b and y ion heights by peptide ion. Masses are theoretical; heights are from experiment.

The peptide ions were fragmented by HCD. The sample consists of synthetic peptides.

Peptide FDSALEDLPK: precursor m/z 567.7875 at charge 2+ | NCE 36
147.1128	110	y1
244.1656	999	y2
263.1026	494	b2
350.1347	129	b3
357.2496	252	y3
472.2766	146	y4
601.3192	274	y5
714.4033	294	y6
785.4404	151	y7
872.4724	365	y8
987.4993	175	y9

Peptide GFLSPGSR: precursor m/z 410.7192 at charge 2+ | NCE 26
175.1190	24	y1
205.0972	346	b2
208.6162	231	y4(2+)
252.1323	38	y5(2+)
262.1510	3	y2
308.6743	9	y6(2+)
318.1812	141	b3
319.1725	49	y3
405.2133	77	b4
416.2252	852	y4
503.2572	999	y5
616.3413	769	y6

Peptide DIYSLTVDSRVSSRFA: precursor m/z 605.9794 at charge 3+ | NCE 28
229.1183	164	b2
237.1234	36	y2
392.1816	34	b3
455.2487	135	y8(2+)
479.2137	19	b4
512.7621	42	y9(2+)
562.2964	63	y10(2+)
567.2885	9	y5
612.8202	320	y11(2+)
666.3569	7	y6
669.3622	234	y12(2+)
712.8782	538	y13(2+)
794.4099	999	y14(2+)

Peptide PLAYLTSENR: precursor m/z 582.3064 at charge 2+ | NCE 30
175.1190	274	y1
211.1441	816	b2
282.1812	654	b3
289.1619	127	y2
445.2445	233	b4
533.7800	66	y9(2+)
558.3286	41	b5
606.2842	578	y5
659.3763	89	b6
719.3682	490	y6
746.4083	65	b7
882.4316	521	y7
953.4687	999	y8
1066.5527	289	y9

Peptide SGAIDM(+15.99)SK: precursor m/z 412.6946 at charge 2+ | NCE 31
145.0608	920	b2
147.1128	232	y1
216.0979	361	b3
234.1448	270	y2
305.1493	74	y5(2+)
381.1802	321	y3
496.2072	999	y4
609.2913	660	y5
680.3284	290	y6
737.3498	191	y7

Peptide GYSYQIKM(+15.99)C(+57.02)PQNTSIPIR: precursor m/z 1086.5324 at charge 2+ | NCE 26
175.1190	59	y1
385.2558	999	y3
498.3398	55	y4
585.3719	81	y5
599.2460	71	b5
712.3301	332	b6
787.4131	88	y13(2+)
800.4625	58	y7
851.4424	117	y14(2+)
932.9741	84	y15(2+)
987.4604	180	b8
1025.5739	419	y9
1147.4911	99	b9
1185.6045	259	y10
1332.6399	283	y11
1460.7349	312	y12

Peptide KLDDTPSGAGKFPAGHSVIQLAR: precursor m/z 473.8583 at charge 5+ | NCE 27
175.1190	255	y1
242.1863	83	b2
246.1561	438	y2
300.6950	121	y5(2+)
357.2133	203	b3
359.2401	773	y3
383.5560	191	y11(3+)
462.2747	123	y8(2+)
472.2402	515	b4
487.2987	709	y4
526.3040	95	y10(2+)
527.2670	257	b16(3+)
536.9705	551	y16(3+)
556.2776	430	b17(3+)
565.9811	899	y17(3+)
573.2878	999	b5
574.8304	759	y11(2+)
589.3004	208	b18(3+)
598.3321	679	y18(3+)
600.3828	592	y5
648.3646	360	y12(2+)
699.4512	156	y6
740.9228	112	y14(2+)
786.4832	325	y7

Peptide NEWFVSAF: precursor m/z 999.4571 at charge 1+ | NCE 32
166.0863	53	y1
237.1234	23	y2
244.0928	464	b2
324.1554	17	y3
430.1721	999	b3
577.2405	235	b4
676.3090	46	b5
763.3409	12	b6